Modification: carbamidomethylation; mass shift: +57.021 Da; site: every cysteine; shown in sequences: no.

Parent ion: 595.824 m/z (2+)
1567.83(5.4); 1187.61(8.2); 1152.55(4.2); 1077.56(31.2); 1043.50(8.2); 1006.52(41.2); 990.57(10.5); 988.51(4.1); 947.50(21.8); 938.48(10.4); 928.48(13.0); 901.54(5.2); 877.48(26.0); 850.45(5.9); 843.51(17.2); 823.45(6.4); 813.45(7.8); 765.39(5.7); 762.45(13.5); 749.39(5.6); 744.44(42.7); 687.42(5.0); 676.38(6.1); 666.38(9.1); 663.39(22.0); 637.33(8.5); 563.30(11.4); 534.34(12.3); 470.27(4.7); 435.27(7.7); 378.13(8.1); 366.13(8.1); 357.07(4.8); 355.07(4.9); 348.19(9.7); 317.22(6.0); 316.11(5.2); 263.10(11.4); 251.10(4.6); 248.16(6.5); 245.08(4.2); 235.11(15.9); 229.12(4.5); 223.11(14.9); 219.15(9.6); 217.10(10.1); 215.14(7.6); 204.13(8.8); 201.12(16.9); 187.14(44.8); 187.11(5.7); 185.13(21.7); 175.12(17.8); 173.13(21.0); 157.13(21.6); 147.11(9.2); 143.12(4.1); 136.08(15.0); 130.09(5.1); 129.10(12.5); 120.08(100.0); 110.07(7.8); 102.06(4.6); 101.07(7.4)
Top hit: IAEDVEVFLR - 99%
Elemental formula: C54H87N13O17
Intensity explained: 47%
Bonds covered: 8 of 9
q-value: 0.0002
Protein match: Ankyrin repeat protein (Tb11.02.2520, Q385S7)
Location: 7-16
Precursor neutral mass: 1189.633 Da
Order taken from the database: F8-L9
Fragment annotation:
1567.83(5.4) "n/a"; 1187.61(8.2) "n/a"; 1152.55(4.2) "n/a"; 1077.56(31.2) "y9"; 1043.50(8.2) "n/a"; 1006.52(41.2) "y8"; 990.57(10.5) "n/a"; 988.51(4.1) "y8-H2O"; 947.50(21.8) "n/a"; 938.48(10.4) "n/a"; 928.48(13.0) "n/a"; 901.54(5.2) "n/a"; 877.48(26.0) "y7"; 850.45(5.9) "n/a"; 843.51(17.2) "n/a"; 823.45(6.4) "n/a"; 813.45(7.8) "n/a"; 765.39(5.7) "n/a"; 762.45(13.5) "y6"; 749.39(5.6) "n/a"; 744.44(42.7) "y6-H2O"; 687.42(5.0) "n/a"; 676.38(6.1) "n/a"; 666.38(9.1) "n/a"; 663.39(22.0) "y5"; 637.33(8.5) "n/a"; 563.30(11.4) "n/a"; 534.34(12.3) "y4"; 470.27(4.7) "n/a"; 435.27(7.7) "y3"; 378.13(8.1) "n/a"; 366.13(8.1) "n/a"; 357.07(4.8) "n/a"; 355.07(4.9) "n/a"; 348.19(9.7) "n/a"; 317.22(6.0) "n/a"; 316.11(5.2) "AED internal"; 263.10(11.4) "n/a"; 251.10(4.6) "n/a"; 248.16(6.5) "n/a"; 245.08(4.2) "ED internal"; 235.11(15.9) "n/a"; 229.12(4.5) "VE internal"; 223.11(14.9) "n/a"; 219.15(9.6) "n/a"; 217.10(10.1) "n/a"; 215.14(7.6) "n/a"; 204.13(8.8) "n/a"; 201.12(16.9) "VE-CO internal"; 187.14(44.8) "n/a"; 187.11(5.7) "n/a"; 185.13(21.7) "b2"; 175.12(17.8) "y1"; 173.13(21.0) "n/a"; 157.13(21.6) "a2"; 147.11(9.2) "n/a"; 143.12(4.1) "n/a"; 136.08(15.0) "n/a"; 130.09(5.1) "n/a"; 129.10(12.5) "n/a"; 120.08(100.0) "F immonium"; 110.07(7.8) "n/a"; 102.06(4.6) "E immonium"; 101.07(7.4) "n/a"

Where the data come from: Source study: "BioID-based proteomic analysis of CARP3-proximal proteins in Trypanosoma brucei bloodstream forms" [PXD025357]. Taxonomy: Trypanosoma brucei. BioID streptavidin enrichment; short SDS-PAGE single band, reduction, alkylation, in-gel trypsin digest; nanoLC C18 108 min gradient on Q Exactive, positive mode, top-12 data-dependent HCD. Sample details: material: cells; time: bloodstream form. Protease: trypsin. Instrument = Q Exactive. The peak lists were processed by MaxQuant, which moves fragments of known charge to their 1+ m/z.